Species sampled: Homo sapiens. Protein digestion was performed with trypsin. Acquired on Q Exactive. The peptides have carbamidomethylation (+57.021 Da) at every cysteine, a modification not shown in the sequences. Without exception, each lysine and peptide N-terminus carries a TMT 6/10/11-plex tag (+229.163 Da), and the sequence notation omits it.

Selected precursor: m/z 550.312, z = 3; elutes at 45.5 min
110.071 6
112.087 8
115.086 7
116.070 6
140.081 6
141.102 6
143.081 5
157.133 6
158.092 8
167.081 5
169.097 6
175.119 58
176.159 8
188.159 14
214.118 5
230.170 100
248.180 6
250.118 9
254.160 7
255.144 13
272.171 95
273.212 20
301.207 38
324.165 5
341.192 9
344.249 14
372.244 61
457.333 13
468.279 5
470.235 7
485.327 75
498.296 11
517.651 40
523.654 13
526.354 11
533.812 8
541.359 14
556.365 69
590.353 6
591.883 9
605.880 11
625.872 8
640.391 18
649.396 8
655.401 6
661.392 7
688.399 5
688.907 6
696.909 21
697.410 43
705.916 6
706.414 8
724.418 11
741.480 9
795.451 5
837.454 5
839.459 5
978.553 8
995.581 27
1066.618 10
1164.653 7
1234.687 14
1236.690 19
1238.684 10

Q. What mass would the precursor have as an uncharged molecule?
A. That works out to 1647.914 Da: (m/z − 1.00728) × 3.

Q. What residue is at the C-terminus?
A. R (arginine).

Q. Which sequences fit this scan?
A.
  AALAPAKES(ph)PR (99%)

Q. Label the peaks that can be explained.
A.
112.087,Imm-R-NH3
141.102,int. AP-CO
158.092,y1-NH3
169.097,int. AP
175.119,y1
230.170,whole tag
254.160,y2-H2O
255.144,y2-NH3
272.171,y2
273.212,a1
301.207,b1
341.192,y3-H3PO4
344.249,a2
372.244,b2
457.333,a3
470.235,y4-H3PO4
485.327,b3
498.296,y7-H3PO4++
517.651,p-H3PO4+++
526.354,int. PAK
533.812,y8-H3PO4++
541.359,b7++
556.365,b4
590.353,y9-H3PO4++
605.880,b8++
625.872,y10-H3PO4++
640.391,b9-H3PO4++
655.401,int. PAKE
995.581,y7-H3PO4
1066.618,y8-H3PO4

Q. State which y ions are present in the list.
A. y1 and y2.